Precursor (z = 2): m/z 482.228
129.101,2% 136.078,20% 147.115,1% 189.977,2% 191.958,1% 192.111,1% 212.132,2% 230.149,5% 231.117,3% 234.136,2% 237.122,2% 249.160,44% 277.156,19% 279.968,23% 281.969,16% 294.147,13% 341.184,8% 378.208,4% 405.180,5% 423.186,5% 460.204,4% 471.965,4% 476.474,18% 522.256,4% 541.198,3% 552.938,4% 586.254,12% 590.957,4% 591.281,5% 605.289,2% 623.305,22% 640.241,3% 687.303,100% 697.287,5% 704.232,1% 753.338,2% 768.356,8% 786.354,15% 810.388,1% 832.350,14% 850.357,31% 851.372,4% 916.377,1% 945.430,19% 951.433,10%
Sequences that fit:
  IYTYEM[Oxidation]K | 0.99
Mods: oxidation on M6
Monoisotopic mass: 962.4419 Da
Intensity explained: 64%
Bond coverage: 6 of 6
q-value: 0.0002
Peak assignments: y1-18 129.101 | imm. Y 136.078 | y1 147.115 | y2-64 230.149 | a2 249.160 | b2 277.156 | y2 294.147 | b3 378.208 | y3-18 405.180 | y3 423.186 | y4-64 522.256 | internal TYEM[Oxidation] 541.198 | y4 586.254 | y5-64 623.305 | y5 687.303 | y6-18 832.350 | y6 850.357

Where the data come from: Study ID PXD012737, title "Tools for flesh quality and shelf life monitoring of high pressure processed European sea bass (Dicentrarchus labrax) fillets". Taxon: Dicentrarchus labrax. The study tests how high pressure processing (600 MPa, 25 °C, 5 min) affects the quality and shelf life of European sea bass fillets stored at 2 °C, compared with unprocessed control fillets. Label-free SWATH-MS proteomics was run on pooled myofibrillar and sarcoplasmic protein extracts from control and processed fillets after short-term and long-term storage. Digestion enzyme: trypsin. The data come from TripleTOF 5600.